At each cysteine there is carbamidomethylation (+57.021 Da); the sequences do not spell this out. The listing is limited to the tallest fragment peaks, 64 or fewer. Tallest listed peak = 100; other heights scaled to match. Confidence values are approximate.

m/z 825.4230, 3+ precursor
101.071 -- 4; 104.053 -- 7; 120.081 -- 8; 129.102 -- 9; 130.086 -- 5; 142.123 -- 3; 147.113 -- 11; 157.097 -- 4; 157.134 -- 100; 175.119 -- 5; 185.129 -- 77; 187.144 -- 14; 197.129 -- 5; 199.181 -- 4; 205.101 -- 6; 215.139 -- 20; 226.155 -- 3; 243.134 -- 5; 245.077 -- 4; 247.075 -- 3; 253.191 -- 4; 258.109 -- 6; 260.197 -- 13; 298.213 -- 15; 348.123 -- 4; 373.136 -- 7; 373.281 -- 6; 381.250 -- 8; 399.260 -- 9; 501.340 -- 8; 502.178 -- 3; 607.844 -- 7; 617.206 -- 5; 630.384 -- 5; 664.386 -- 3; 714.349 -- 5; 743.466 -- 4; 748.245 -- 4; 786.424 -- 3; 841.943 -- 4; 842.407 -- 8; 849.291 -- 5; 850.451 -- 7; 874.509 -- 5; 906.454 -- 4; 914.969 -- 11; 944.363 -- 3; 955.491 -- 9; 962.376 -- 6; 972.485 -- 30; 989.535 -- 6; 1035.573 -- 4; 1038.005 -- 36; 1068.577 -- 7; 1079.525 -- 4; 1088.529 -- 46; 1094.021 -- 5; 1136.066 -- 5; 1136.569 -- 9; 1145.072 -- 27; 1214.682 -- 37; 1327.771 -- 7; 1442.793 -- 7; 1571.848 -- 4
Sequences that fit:
#1 AILTMDEQEDLPKDMLEQLLK selected as M+1 (90%)
Protein match: Disheveled-associated activator of morphogenesis 1 (DAAM1, Q9Y4D1)
Taxon: Homo sapiens
Observed mass: 2473.247 Da (M+1 peak)
Peak labels: 147.113: y1, 260.197: y2, 373.281: y3, 187.144: y3^2+, 501.340: y4, 630.384: y5, 743.466: y6, 874.509: y7, 989.535: y8, 1214.682: y10, 607.844: y10^2+, 1327.771: y11, 664.386: y11^2+, 1442.793: y12, 1571.848: y13, 786.424: y13^2+, 850.451: y14^2+, 914.969: y15^2+, 972.485: y16^2+, 1038.005: y17^2+, 1088.529: y18^2+, 1145.072: y19^2+, 185.129: b2, 298.213: b3, 399.260: b4, 129.102: y1-H2O, 130.086: y1-NH3, 841.943: y14-NH3^2+, 906.454: y15-NH3^2+, 1079.525: y18-H2O^2+, 1136.066: y19-H2O^2+, 381.250: b4-H2O, 157.134: a2, 197.129: int LT-H2O, 215.139: int LT, 226.155: int PK, 243.134: int LE, 245.077: int DE, 247.075: int MD, 258.109: int EQ, 348.123: int TMD, 373.136: int DEQ, 502.178: int DEQE, 714.349: int PKDMLE, 101.071: Q immonium, 104.053: M immonium, 1136.569: y19-H2O^2+ 13C

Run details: This sample is of Homo sapiens origin. Sample conditions: material: kidney tissue; method: LC-MS/MS, Q Exactive HF. Cleavage enzyme: trypsin. The technique used to fragment the peptides was HCD.